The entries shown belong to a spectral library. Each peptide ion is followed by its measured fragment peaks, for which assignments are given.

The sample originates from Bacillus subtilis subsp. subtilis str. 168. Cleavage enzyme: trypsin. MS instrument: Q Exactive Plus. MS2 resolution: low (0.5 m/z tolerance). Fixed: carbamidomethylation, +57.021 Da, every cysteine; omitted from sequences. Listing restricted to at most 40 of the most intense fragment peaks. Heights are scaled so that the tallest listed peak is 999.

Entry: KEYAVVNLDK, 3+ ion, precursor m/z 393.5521
1. 147.10, 36 "y1"
2. 166.04, 26
3. 183.17, 18
4. 214.13, 18
5. 228.12, 38
6. 243.31, 33
7. 245.09, 119 "y2-NH3 or y4^2+"
8. 246.21, 17
9. 247.24, 16
10. 262.17, 96 "y2"
11. 275.23, 71
12. 282.13, 37
13. 285.98, 75
14. 294.79, 501 "y5^2+"
15. 296.11, 143 "b5^2+"
16. 300.13, 59
17. 344.25, 86 "y6^2+"
18. 345.77, 244 "b6^2+"
19. 355.53, 31
20. 360.54, 52
21. 361.27, 30
22. 364.31, 538
23. 365.28, 34
24. 421.25, 16 "b3"
25. 459.28, 42 "b8^2+"
26. 472.35, 51 "y4-NH3"
27. 485.38, 82
28. 489.36, 984 "y4"
29. 490.38, 42 "y4 isotope"
30. 492.29, 671 "b4"
31. 510.24, 47
32. 511.15, 43
33. 571.29, 95 "y5-NH3"
34. 588.46, 667 "y5"
35. 591.40, 999 "b5"
36. 592.44, 43 "b5 isotope"
37. 599.36, 42
38. 687.52, 34 "y6"
39. 690.51, 99 "b6"
40. 789.45, 16
Estimated probability: 0.99

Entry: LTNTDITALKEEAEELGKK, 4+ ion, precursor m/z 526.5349
1. 187.11, 30 "a2"
2. 188.10, 17
3. 215.05, 36 "b2"
4. 216.16, 36
5. 332.39, 23 "y3"
6. 462.26, 20
7. 468.82, 21
8. 482.87, 31 "y13^3+"
9. 494.19, 15
10. 496.73, 50
11. 542.35, 30
12. 555.64, 83
13. 556.45, 20
14. 559.12, 35
15. 586.57, 35
16. 592.57, 103 "y16^3+ or b11-NH3^2+"
17. 593.45, 39
18. 624.79, 601
19. 630.69, 999 "y17^3+"
20. 658.49, 273 "b6"
21. 660.40, 128
22. 661.74, 158
23. 664.40, 372 "y18^3+"
24. 667.67, 299
25. 672.87, 74 "y12^2+"
26. 716.01, 19
27. 723.63, 130 "y13^2+"
28. 724.59, 120
29. 779.86, 47 "y14^2+"
30. 780.58, 33
31. 820.85, 15
32. 828.68, 46 "y15-H2O^2+"
33. 829.82, 20
34. 837.53, 110 "y15^2+"
35. 838.34, 149
36. 879.23, 15
37. 888.25, 116 "y16^2+"
38. 889.35, 17
39. 893.27, 28
40. 905.16, 17
Estimated probability: 0.99

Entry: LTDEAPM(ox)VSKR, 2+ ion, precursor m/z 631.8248
1. 225.28, 56
2. 243.10, 97
3. 260.24, 72
4. 316.11, 96
5. 367.36, 128 "y6^2+"
6. 371.32, 118
7. 372.19, 243
8. 373.21, 68
9. 389.33, 65
10. 390.44, 114 "y3"
11. 426.43, 63
12. 441.38, 48 "b4-H2O"
13. 457.25, 58
14. 458.56, 116 "y8-H2O^2+"
15. 459.39, 49
16. 467.33, 160 "y8^2+"
17. 485.34, 117
18. 492.86, 86
19. 512.29, 62 "b5-H2O"
20. 525.17, 235 "y9^2+"
21. 529.99, 57
22. 575.52, 192 "y10^2+"
23. 580.52, 91
24. 591.15, 114
25. 595.50, 54
26. 596.35, 48
27. 600.09, 999
28. 604.35, 54
29. 669.43, 343
30. 670.63, 80
31. 697.56, 63
32. 733.49, 969 "y6"
33. 734.50, 217 "y6 isotope"
34. 740.64, 67
35. 785.66, 50
36. 804.45, 289 "y7"
37. 805.63, 48 "y7 isotope"
38. 933.58, 59 "y8"
39. 984.73, 60
40. 1048.69, 152 "y9"
Estimated probability: 0.99